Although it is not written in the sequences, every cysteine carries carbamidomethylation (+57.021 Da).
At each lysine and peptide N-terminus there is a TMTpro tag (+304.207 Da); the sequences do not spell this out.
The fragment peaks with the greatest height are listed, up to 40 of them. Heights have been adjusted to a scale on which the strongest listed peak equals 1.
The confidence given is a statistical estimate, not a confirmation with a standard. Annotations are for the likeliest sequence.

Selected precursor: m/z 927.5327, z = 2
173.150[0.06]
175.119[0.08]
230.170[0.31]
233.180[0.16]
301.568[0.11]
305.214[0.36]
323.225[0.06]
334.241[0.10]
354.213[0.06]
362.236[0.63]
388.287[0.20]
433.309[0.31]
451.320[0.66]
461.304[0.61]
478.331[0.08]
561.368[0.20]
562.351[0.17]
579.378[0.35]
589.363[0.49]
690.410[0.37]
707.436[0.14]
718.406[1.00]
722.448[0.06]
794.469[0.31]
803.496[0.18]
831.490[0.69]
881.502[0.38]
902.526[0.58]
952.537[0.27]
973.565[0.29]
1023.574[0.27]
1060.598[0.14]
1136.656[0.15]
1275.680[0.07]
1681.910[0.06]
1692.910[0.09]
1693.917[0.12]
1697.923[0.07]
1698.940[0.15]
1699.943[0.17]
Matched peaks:
mz,ion
451.32,y(1) +K
579.38,y(2) +Q
707.44,y(3) +Q
794.47,y(4) +S
881.50,y(5) +S
952.54,y(6) +A
1023.57,y(7) +A
1136.66,y(8) +L
362.24,b(1) +G
461.30,b(2) +V
589.36,b(3) +Q
718.41,b(4) +E
831.49,b(5) +L
902.53,b(6) +A
973.57,b(7) +A
1060.60,b(8) +S
1275.68,b(10) +SQ
562.35,y(2)-NH3
690.41,y(3)-NH3
334.24,a(1)
433.31,a(2)
561.37,a(3)
803.50,a(5)
305.21,tag ion
Proposed peptide: GVQELAASSQQK
Posterior probability: 99%
Close rivals: none
Modifications: only the fixed ones
Error: +0.3 ppm
Explained intensity: 82%
Cleavages seen: 11 of 11
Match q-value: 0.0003
Organism: Rattus norvegicus

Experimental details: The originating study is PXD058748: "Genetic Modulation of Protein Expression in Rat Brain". The sample was obtained from Rattus norvegicus. Sample conditions: material: whole brain. Cleavage enzyme: trypsin. How were the spectra acquired? On Orbitrap Fusion, using HCD.